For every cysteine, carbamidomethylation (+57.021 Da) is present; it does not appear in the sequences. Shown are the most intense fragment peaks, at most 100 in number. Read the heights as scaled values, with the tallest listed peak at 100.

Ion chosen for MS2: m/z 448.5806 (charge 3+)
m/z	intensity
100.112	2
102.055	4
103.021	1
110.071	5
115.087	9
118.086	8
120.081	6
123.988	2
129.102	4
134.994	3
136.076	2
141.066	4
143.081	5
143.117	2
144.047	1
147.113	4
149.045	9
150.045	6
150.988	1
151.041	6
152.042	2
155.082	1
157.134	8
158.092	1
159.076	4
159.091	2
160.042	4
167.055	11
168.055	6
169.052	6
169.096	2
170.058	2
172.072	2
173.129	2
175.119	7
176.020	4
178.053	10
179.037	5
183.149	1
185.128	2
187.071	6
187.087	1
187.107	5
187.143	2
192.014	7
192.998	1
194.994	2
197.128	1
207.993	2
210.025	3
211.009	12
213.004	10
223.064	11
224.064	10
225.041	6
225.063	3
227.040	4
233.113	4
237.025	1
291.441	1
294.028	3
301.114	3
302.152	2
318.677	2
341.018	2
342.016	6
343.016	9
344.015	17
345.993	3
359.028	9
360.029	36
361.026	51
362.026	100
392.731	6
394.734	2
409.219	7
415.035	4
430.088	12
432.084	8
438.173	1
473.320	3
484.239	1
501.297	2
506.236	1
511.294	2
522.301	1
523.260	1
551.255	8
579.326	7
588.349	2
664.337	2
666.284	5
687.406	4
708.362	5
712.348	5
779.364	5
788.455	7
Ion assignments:
- a2, 115.09
- y1, 175.12
- y7, 788.46
- b2, 143.08
- imm(E), 102.06
- y6, 687.41
- y4, 473.32
- y5, 588.35
- y7^2, 394.73
- y1-NH3, 158.09
Candidates, best first:
#1 AANGEITVDGLKR: 90%
Calculated mass: 1342.7205 Da; Explained intensity: 7%; Bond coverage: 6 of 12; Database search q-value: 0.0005; Neutral mass: 1342.720 Da; Order taken from the database: N3-I6, G10-K12

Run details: The peptides come from proteins digested with trypsin. Measured on Orbitrap Fusion. The software merged each recognised isotope cluster into one peak at charge 1.